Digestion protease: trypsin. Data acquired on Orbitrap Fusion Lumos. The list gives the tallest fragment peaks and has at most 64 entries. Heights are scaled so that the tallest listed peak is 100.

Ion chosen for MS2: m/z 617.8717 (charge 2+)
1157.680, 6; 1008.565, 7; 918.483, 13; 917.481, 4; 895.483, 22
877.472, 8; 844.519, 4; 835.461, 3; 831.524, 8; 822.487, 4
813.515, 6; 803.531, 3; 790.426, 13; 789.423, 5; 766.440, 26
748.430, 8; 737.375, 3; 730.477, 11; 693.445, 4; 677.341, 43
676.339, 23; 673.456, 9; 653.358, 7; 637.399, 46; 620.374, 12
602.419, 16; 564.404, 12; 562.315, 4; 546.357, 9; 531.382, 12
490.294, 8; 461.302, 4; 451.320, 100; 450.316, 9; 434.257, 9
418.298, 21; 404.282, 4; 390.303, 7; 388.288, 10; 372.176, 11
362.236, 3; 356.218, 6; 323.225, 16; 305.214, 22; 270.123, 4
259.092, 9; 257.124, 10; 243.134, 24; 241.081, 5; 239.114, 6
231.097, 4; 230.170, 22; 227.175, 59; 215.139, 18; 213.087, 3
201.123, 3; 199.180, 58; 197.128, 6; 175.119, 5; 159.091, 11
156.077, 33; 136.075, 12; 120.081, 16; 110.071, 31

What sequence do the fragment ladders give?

Since the precursor at m/z 617.8717 has charge 2+, its neutral mass is 1233.729 Da.

Stepping through the y ions from the C-terminus, beginning from water plus a proton (19.018):
y1 451.320: +432.302 = K(+304.21)
y2 637.399: +186.079 = W
y3 766.440: +129.041 = E
y4 895.483: +129.043 = E
y5 1008.565: +113.082 = L/I
Last y -> MH+ (whole peptide): 226.17 = maybe L/I + L/I

Sequence with mass gaps: [226.17]LEEWK[TMTpro]. Read L as L or I.

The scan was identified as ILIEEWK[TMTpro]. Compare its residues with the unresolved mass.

The gap of 226.17 is IL, calculated 226.168.
Total: 1233.729 Da calculated, 1233.729 Da from the precursor.

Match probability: 0.99
What each peak is: y1 at 451.320, b2 at 227.175, a2 at 199.180, y2 at 637.399, y3 at 766.440, tag ion at 305.214, y4 at 895.483, y2-NH3 at 620.374, W immonium at 159.091, int(IEE) at 372.176, y4-H2O at 877.472, y3-H2O at 748.430, y5 at 1008.565, int(LIE) at 356.218